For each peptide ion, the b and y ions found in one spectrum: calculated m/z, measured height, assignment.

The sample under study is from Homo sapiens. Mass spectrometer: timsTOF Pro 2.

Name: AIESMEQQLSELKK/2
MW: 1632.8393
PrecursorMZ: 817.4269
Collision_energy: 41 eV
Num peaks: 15
314.171 79 b3
401.203 93 b4
517.334 100 y4
532.244 60 b5
604.366 65 y5
717.451 35 y6
845.509 98 y7
917.403 83 b8
973.568 19 y8
1030.487 15 b9
1102.610 32 y9
1117.519 72 b10
1320.683 42 y11
1359.646 46 b12
1449.725 99 y12

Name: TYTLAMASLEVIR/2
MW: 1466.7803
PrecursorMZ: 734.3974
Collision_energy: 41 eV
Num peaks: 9
366.166 31 b3
550.287 44 b5
681.328 40 b6
716.430 38 y6
787.467 100 y7
918.508 51 y8
989.545 36 y9
1102.629 42 y10
1203.677 57 y11

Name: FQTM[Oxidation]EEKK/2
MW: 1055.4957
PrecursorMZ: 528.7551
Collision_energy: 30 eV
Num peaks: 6
404.250 76 y3
524.217 54 b4
533.293 99 y4
653.260 40 b5
781.376 100 y6
909.435 52 y7

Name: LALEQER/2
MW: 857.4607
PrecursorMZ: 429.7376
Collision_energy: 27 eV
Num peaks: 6
298.213 25 b3
432.220 40 y3
561.263 50 y4
674.347 100 y5
684.356 21 b6
745.384 37 y6